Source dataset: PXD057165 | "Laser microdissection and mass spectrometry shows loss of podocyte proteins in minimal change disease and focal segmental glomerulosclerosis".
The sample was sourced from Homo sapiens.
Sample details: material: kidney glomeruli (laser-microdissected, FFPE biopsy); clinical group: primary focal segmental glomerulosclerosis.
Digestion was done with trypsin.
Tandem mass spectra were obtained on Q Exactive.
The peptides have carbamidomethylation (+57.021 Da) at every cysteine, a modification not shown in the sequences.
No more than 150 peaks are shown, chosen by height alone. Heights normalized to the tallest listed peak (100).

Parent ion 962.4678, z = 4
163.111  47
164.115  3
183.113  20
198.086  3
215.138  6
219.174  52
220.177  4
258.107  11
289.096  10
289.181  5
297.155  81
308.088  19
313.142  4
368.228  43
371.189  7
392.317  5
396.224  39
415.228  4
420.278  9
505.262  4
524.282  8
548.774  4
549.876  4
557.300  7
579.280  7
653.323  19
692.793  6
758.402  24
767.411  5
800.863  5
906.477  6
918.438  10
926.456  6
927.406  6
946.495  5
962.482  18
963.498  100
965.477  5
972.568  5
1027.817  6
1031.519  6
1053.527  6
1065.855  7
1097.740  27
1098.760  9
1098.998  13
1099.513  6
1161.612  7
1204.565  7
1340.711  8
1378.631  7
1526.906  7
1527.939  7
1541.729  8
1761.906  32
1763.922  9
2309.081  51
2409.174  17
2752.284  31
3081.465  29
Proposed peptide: [Delta:H(2)C(2)]-VGNVQELSELSEQVLETLHDAMHETLCPGVTDAAK
Probability: 0.40
Other possibilities: nothing close
Matched peaks:
ion	m/z
b3	297.155
y21	2309.081
a4	368.228
b4	396.224
y25	2752.284
y28	3081.465
y8	758.402
b2	183.113
b6	653.323
int. QE	258.107
y9	918.438
b5	524.282
y8-NH3^2+	371.189
y22^2+	1204.565
int. TL	215.138
y28^3+	1027.817
y10	1031.519
y3	289.181
y15^2+	800.863
y5	505.262